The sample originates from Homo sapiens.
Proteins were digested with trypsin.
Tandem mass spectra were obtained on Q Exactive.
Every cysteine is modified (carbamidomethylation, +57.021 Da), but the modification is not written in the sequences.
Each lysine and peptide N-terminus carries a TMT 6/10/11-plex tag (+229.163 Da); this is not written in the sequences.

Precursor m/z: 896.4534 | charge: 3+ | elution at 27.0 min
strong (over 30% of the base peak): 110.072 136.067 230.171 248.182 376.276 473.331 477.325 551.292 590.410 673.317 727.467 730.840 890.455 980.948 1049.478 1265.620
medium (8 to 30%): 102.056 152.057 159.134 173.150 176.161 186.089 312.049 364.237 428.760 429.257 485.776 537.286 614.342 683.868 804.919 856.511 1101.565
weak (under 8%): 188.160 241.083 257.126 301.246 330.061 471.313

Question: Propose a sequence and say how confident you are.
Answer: VASRVDEDEDDLEEEHITK [99%]

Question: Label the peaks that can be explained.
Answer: 102.056: immonium E, 110.072: immonium H, 230.171: intact tag, 301.246: a1+, 364.237: y4++, 376.276: y1+, 428.760: y5++, 429.257: b6++, 477.325: y2+, 551.292: b8++, 590.410: y3+, 614.342: y8++, 727.467: y4+, 730.840: b11++, 856.511: y5+, 890.455: prec-H2O+++, 980.948: b15++, 1049.478: b16++

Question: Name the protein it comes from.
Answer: ATP-dependent DNA helicase DDX11 (DDX11, Q96FC9), residues 210 to 228.

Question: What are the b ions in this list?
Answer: b6, b8, b11, b15 and b16.

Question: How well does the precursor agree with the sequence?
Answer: The error is +1.7 ppm relative to the theoretical m/z of 896.4519.